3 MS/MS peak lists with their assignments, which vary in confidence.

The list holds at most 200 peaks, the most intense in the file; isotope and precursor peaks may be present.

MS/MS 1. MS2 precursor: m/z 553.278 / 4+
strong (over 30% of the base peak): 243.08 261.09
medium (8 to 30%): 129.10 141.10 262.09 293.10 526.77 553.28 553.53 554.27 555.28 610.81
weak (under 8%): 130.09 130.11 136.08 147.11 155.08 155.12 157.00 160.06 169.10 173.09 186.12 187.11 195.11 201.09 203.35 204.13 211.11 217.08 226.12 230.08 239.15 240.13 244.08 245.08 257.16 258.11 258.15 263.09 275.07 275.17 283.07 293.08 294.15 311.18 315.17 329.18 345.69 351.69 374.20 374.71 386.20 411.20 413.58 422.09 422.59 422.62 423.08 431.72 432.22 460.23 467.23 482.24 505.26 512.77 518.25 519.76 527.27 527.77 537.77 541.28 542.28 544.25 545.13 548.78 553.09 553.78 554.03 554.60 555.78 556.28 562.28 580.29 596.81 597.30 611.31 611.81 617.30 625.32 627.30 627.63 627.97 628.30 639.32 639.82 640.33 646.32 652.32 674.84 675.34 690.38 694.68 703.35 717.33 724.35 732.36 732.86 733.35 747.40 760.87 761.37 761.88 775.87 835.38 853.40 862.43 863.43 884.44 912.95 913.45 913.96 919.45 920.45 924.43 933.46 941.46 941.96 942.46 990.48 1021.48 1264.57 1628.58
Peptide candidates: {"KAEGGGGGGRPGAPAAGDGK(cam)TEQK": "possible, 55%", "KAEGGGGGGRPGAPAAGDGKTE(cam)QK": "unlikely, 20%"}
The peaks do not settle the modification site.
Interpreted peaks (best match): 129.10 [y1-18] | 130.09 [y1-17] | 130.11 [y1-18 isotope] | 147.11 [y1] | 226.12 [int. PGA] | 230.08 [int. GDG] | 240.13 [int. APA] | 257.16 [y2-18] | 258.11 [int. AEG] | 258.15 [y2-17] | 275.17 [y2] | 329.18 [b3] | 345.69 [y5(2+)] | 374.20 [y6(2+)] | 374.71 [y6(2+) isotope] | 386.20 [b4] | 431.72 [y7(2+)] | 432.22 [y7(2+) isotope] | 460.23 [y8(2+)] | 482.24 [b6-18] | 505.26 [y4] | 518.25 [b13-17(2+)] | 526.77 [b13(2+)] | 527.27 [b13(2+) isotope] | 527.77 [b13(2+) 2nd isotope] | 548.78 [p-18(4+)] | 553.28 [p(4+)] | 553.53 [p(4+) isotope] | 553.78 [p(4+) 2nd isotope] | 554.03 [p(4+) 3rd isotope] | 610.81 [b15(2+)] | 611.31 [b15(2+) isotope] | 611.81 [b15(2+) 2nd isotope] | 646.32 [b16(2+)] | 674.84 [b17(2+)] | 675.34 [b17(2+) isotope] | 690.38 [y5] | 694.68 [y23(3+)] | 732.36 [b18(2+)] | 732.86 [b18(2+) isotope] | 747.40 [y6] | 760.87 [b19(2+)] | 761.37 [b19(2+) isotope] | 862.43 [y7] | 863.43 [y7 isotope] | 884.44 [y19(2+)] | 912.95 [y20(2+)] | 913.45 [y20(2+) isotope] | 913.96 [y20(2+) 2nd isotope] | 919.45 [y8] | 920.45 [y8 isotope] | 941.46 [y21(2+)] | 941.96 [y21(2+) isotope] | 942.46 [y21(2+) 2nd isotope] | 990.48 [y9]

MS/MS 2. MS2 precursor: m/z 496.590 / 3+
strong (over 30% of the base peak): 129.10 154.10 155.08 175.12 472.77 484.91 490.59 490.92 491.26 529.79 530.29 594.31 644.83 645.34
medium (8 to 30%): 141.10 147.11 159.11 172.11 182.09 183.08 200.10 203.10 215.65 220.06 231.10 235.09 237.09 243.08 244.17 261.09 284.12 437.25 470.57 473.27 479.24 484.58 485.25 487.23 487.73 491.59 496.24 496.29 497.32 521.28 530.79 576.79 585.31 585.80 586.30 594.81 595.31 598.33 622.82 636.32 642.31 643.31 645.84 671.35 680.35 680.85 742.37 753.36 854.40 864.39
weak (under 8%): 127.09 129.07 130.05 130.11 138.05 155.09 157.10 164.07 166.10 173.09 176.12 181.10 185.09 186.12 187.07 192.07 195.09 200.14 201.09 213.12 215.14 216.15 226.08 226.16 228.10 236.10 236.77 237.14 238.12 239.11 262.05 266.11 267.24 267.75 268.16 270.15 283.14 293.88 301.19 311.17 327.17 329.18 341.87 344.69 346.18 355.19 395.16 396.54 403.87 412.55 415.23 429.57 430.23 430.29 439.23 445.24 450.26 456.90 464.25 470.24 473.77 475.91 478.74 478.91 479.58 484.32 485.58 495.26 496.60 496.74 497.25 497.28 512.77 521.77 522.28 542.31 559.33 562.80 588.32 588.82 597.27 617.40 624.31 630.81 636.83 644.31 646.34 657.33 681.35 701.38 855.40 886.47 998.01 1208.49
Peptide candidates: {"QATENAK(cam)EEVRR": "likely, 70%"}
Interpreted peaks: 155.08 [int. AT-18] | 172.11 [a2] | 173.09 [int. AT] | 175.12 [y1] | 176.12 [y1 isotope] | 182.09 [b2-18] | 183.08 [b2-17] | 200.10 [b2] | 203.10 [int. TE-28] | 215.65 [y3(2+)] | 216.15 [y3(2+) isotope] | 231.10 [int. TE] | 283.14 [b3-18] | 284.12 [b3-17] | 344.69 [y5(2+)] | 396.54 [y9(3+)] | 430.23 [y10(3+)] | 430.29 [y3] | 437.25 [y6(2+)] | 464.25 [y7-17(2+)] | 472.77 [y7(2+)] | 473.27 [y7(2+) isotope] | 473.77 [y7(2+) 2nd isotope] | 490.59 [p-18(3+)] | 490.92 [p-18(3+) isotope] | 491.26 [p-18(3+) 2nd isotope] | 491.59 [p-18(3+) 3rd isotope] | 521.28 [y8-17(2+)] | 529.79 [y8(2+)] | 530.29 [y8(2+) isotope] | 530.79 [y8(2+) 2nd isotope] | 542.31 [y4-17] | 559.33 [y4] | 585.31 [y9-18(2+)] | 585.80 [y9-17(2+)] | 586.30 [y9-17(2+) isotope] | 594.31 [y9(2+)] | 594.81 [y9(2+) isotope] | 595.31 [y9(2+) 2nd isotope] | 597.27 [b6-18] | 636.32 [y10-17(2+)] | 636.83 [y10-17(2+) isotope] | 644.83 [y10(2+)] | 645.34 [y10(2+) isotope] | 645.84 [y10(2+) 2nd isotope] | 646.34 [y10(2+) 3rd isotope] | 657.33 [b11(2+)] | 671.35 [y5-17] | 680.35 [y11(2+)] | 680.85 [y11(2+) isotope] | 681.35 [y11(2+) 2nd isotope]

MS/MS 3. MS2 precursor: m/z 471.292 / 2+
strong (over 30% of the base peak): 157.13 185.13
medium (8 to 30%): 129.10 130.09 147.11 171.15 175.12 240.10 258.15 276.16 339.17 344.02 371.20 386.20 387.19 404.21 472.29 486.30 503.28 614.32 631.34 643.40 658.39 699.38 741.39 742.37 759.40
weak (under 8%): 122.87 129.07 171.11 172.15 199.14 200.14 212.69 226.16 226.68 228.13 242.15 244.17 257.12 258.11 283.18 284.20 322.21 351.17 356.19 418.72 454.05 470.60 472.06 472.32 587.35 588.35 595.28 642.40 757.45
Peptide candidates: {"ALVATPGK(cam)K": "likely, 70%"}
Interpreted peaks: 129.10 [y1-18] | 130.09 [y1-17] | 147.11 [y1] | 157.13 [a2] | 185.13 [b2] | 284.20 [b3] | 486.30 [y4] | 587.35 [y5] | 658.39 [y6] | 757.45 [y7]

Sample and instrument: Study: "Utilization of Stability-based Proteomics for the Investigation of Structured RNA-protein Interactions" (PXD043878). The sample comes from Homo sapiens. Digestion protease: trypsin. Measured on Orbitrap Exploris 480 (HCD).